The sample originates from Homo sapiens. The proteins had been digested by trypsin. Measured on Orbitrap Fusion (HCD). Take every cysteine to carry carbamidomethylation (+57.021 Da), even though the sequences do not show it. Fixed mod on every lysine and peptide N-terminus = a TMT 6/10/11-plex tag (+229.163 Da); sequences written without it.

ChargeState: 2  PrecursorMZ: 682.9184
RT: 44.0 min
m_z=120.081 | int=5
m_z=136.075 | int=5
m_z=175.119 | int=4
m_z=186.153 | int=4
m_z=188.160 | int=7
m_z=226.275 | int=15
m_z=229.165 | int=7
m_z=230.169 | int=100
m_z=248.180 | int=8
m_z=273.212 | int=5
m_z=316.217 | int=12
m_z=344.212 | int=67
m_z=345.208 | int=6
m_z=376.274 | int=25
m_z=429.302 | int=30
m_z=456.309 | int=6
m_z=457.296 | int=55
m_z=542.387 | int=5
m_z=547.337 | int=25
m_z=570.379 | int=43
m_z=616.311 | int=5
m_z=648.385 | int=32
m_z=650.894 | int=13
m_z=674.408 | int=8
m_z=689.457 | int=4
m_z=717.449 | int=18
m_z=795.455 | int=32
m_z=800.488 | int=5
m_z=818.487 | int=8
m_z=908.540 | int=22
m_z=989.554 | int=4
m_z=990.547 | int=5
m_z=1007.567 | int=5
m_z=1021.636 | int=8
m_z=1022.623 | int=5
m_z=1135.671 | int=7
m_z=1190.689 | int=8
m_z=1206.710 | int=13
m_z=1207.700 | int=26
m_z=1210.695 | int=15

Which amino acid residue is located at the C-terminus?
The residue is lysine (K).

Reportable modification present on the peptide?
No, none to report.

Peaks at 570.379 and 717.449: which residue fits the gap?
The step is 147.070; phenylalanine (F) has residue mass 147.068 and matches it.

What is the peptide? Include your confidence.
NILFTGNK
Match probability: 99%

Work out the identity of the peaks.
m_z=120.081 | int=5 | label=immonium F
m_z=136.075 | int=5 | label=?
m_z=175.119 | int=4 | label=?
m_z=186.153 | int=4 | label=?
m_z=188.160 | int=7 | label=?
m_z=226.275 | int=15 | label=?
m_z=229.165 | int=7 | label=?
m_z=230.169 | int=100 | label=cleaved tag
m_z=248.180 | int=8 | label=?
m_z=273.212 | int=5 | label=?
m_z=316.217 | int=12 | label=a1
m_z=344.212 | int=67 | label=b1
m_z=345.208 | int=6 | label=?
m_z=376.274 | int=25 | label=y1
m_z=429.302 | int=30 | label=a2
m_z=456.309 | int=6 | label=?
m_z=457.296 | int=55 | label=b2
m_z=542.387 | int=5 | label=a3
m_z=547.337 | int=25 | label=y3
m_z=570.379 | int=43 | label=b3
m_z=616.311 | int=5 | label=?
m_z=648.385 | int=32 | label=y4
m_z=650.894 | int=13 | label=?
m_z=674.408 | int=8 | label=prec-NH3++
m_z=689.457 | int=4 | label=a4
m_z=717.449 | int=18 | label=b4
m_z=795.455 | int=32 | label=y5
m_z=800.488 | int=5 | label=b5-H2O
m_z=818.487 | int=8 | label=b5
m_z=908.540 | int=22 | label=y6
m_z=989.554 | int=4 | label=b7
m_z=990.547 | int=5 | label=?
m_z=1007.567 | int=5 | label=?
m_z=1021.636 | int=8 | label=?
m_z=1022.623 | int=5 | label=?
m_z=1135.671 | int=7 | label=?
m_z=1190.689 | int=8 | label=?
m_z=1206.710 | int=13 | label=?
m_z=1207.700 | int=26 | label=?
m_z=1210.695 | int=15 | label=?

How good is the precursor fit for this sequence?
Using the theoretical m/z of 682.9187, one obtains an error of -0.5 ppm.

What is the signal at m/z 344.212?
At m/z 344.212 the ion is b1, which denotes the first residue (N), charge 1+.